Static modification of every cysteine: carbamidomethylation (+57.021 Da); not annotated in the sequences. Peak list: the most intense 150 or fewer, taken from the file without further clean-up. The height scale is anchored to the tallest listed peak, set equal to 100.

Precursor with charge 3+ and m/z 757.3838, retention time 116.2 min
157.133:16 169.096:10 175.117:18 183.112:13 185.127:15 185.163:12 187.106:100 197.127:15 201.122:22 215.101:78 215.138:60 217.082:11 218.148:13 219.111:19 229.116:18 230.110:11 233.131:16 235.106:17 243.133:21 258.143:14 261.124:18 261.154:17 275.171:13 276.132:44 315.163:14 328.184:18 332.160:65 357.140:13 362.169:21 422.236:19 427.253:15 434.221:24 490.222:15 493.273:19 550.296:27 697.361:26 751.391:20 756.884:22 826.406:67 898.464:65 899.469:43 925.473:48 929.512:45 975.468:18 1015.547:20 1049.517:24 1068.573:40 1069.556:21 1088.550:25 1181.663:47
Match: DVFAGIGSEVLEQVEFGAFQK (prob. 99%)
Molecular formula: C104H156N24O33; Calculated monoisotopic mass: 2269.1267 Da; Precursor mass error: +1.3 ppm; Bond coverage: 12 of 20; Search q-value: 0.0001; Source protein: Photosystem II CP47 reaction center protein (psbB, G9FIA1); Protein's organism: Phaeocystis antarctica; Observed mass: 2269.130 Da
Matched peaks: 187.11 = a2, 215.10 = b2, 826.41 = y7, 215.14 = internal-LE-CO, 925.47 = y8, 276.13 = internal-FQ, 550.30 = y5, 697.36 = y6, 1088.55 = b11, 201.12 = internal-EV-CO, 243.13 = internal-LE, 362.17 = b3, 1069.56 = y20-NH3++, 493.27 = y4, 219.11 = internal-FA, 422.24 = y3, 229.12 = internal-EV, 975.47 = b10, 490.22 = b5, 258.14 = y2-NH3, 315.16 = internal-GIGS, 275.17 = y2, 217.08 = internal-SE
Probably mixed in: LAM[Oxidation]IGIFGFLAESK (2+), giving 185.13 = b2, 332.16 = b3, 434.22 = y4, 751.39 = y7, 898.46 = y8

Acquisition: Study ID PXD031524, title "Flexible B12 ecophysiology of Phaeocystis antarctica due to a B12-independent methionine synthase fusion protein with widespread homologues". Source species: Phaeocystis antarctica. The digesting enzyme was trypsin. Instrument | Q Exactive.